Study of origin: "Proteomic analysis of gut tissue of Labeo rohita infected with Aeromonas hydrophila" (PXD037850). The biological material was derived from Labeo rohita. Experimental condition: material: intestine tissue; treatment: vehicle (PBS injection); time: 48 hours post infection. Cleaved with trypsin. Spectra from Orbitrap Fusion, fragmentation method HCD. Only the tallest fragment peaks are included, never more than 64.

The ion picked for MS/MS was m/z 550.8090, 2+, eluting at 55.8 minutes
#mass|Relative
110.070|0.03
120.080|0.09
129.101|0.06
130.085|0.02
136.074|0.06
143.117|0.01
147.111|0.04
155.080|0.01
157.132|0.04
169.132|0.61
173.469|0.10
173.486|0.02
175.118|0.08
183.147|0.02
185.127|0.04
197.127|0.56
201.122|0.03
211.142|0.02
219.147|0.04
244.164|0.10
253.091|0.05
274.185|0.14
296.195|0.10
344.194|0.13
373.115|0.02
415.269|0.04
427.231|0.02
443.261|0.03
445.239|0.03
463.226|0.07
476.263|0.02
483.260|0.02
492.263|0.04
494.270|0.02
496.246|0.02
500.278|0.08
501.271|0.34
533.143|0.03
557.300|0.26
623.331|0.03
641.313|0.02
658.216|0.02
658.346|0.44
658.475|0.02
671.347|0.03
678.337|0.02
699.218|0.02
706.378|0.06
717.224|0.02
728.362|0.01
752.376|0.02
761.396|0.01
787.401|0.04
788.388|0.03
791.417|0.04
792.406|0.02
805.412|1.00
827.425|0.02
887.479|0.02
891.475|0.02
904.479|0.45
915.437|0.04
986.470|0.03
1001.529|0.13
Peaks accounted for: 175.118 (y1+); 274.185 (y2+); 500.278 (y4+); 557.300 (y5+); 658.346 (y6+); 805.412 (y7+); 904.479 (y8+); 1001.529 (y9+); 501.271 (y9++); 197.127 (b2+); 296.195 (b3+); 443.261 (b4+); 827.425 (b8+); 787.401 (y7-H2O+); 788.388 (y7-NH3+); 492.263 (y9-H2O++); 169.132 (a2+); 415.269 (a4+); 155.080 (internal-GP); 344.194 (internal-PVF); 445.239 (internal-PVFT); 120.080 (F immonium)
Rank 1: VPVFTGPEVR
Conf.: confident
PTMs: none
Molecular formula: C51H81N13O14
Calculated mass: 1099.6026 Da
Cleavages seen: 8 of 9
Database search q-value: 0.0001
Observed mass: 1099.603 Da
Residues the ladder does not order: P7-E8